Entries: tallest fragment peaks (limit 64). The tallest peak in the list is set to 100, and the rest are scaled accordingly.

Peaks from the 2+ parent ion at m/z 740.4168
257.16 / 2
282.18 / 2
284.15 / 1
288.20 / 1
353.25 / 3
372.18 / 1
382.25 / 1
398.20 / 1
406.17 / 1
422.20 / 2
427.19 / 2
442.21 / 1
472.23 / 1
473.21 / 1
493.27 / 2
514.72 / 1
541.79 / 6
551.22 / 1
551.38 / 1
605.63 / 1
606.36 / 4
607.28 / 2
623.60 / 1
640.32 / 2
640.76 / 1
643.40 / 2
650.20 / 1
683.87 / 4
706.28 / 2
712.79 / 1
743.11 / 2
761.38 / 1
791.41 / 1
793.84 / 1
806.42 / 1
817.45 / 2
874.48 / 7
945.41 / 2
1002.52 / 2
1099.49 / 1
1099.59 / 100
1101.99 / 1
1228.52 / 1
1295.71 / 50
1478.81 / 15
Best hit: LAPVPQGSSVGQALR
Chance of being right: 99%
Close rivals: none
Elemental formula: C64H110N20O20 | Share of listed intensity explained: 75% | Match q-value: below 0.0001 | Precursor neutral mass: 1478.819 Da | Termini: one end was not made by the enzyme | Residues the ladder does not order: V10-A13, L14-R15
Fragment ions:
257.16 / 2 = ?
282.18 / 2 = b3+
284.15 / 1 = ?
288.20 / 1 = y2+
353.25 / 3 = ?
372.18 / 1 = int. SVGQ
382.25 / 1 = ?
398.20 / 1 = ?
406.17 / 1 = ?
422.20 / 2 = ?
427.19 / 2 = ?
442.21 / 1 = ?
472.23 / 1 = ?
473.21 / 1 = ?
493.27 / 2 = ?
514.72 / 1 = ?
541.79 / 6 = y11-NH3++
551.22 / 1 = ?
551.38 / 1 = ?
605.63 / 1 = ?
606.36 / 4 = b6+
607.28 / 2 = ?
623.60 / 1 = ?
640.32 / 2 = ?
640.76 / 1 = ?
643.40 / 2 = y6+
650.20 / 1 = ?
683.87 / 4 = y14++
706.28 / 2 = ?
712.79 / 1 = ?
743.11 / 2 = ?
761.38 / 1 = ?
791.41 / 1 = ?
793.84 / 1 = ?
806.42 / 1 = ?
817.45 / 2 = y8+
874.48 / 7 = y9+
945.41 / 2 = ?
1002.52 / 2 = y10+
1099.49 / 1 = ?
1099.59 / 100 = y11+
1101.99 / 1 = ?
1228.52 / 1 = ?
1295.71 / 50 = y13+
1478.81 / 15 = ?

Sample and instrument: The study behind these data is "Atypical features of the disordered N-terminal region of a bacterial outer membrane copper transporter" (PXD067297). Derived from Caulobacter vibrioides NA1000. Conditions of this sample: strain: NA1000; medium: PYE. Protease for the digest: trypsin. The measurements were made on timsTOF Pro.